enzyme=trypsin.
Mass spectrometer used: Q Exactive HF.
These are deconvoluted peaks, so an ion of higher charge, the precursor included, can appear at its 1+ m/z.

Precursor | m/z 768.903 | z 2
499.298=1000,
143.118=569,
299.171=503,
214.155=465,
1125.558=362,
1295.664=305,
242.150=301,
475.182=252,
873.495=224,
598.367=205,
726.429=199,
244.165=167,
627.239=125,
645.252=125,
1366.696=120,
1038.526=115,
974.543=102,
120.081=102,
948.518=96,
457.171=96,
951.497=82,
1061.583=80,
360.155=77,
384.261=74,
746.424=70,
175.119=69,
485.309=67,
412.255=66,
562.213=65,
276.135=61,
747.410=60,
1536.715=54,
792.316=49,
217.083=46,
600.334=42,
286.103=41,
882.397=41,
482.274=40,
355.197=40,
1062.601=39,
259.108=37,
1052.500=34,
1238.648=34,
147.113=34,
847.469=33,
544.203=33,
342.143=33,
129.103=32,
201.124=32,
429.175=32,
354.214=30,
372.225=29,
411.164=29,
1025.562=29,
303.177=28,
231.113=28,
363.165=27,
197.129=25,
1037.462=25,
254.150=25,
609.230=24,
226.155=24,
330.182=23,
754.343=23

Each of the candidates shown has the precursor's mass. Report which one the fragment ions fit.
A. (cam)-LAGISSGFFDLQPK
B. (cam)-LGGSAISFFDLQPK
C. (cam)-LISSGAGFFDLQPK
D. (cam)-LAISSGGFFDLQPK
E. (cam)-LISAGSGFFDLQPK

A.

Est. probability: 0.90
Identified fragments: 147.11 -> y1 +K, 244.17 -> y2 +P, 372.23 -> y3 +Q, 485.31 -> y4 +L, 600.33 -> y5 +D, 747.41 -> y6 +F, 951.50 -> y8 +GF, 1038.53 -> y9 +S, 1125.56 -> y10 +S, 1238.65 -> y11 +I, 1295.66 -> y12 +G, 1366.70 -> y13 +A, 242.15 -> b2 +(cam)-LA, 299.17 -> b3 +G, 412.26 -> b4 +I, 1052.50 -> b10, 129.10 -> y1-H2O, 226.16 -> y2-H2O, 354.21 -> y3-H2O, 355.20 -> y3-NH3, 143.12 -> a1, 214.16 -> a2, 384.26 -> a4, 201.12 -> internal-IS, 120.08 -> F immonium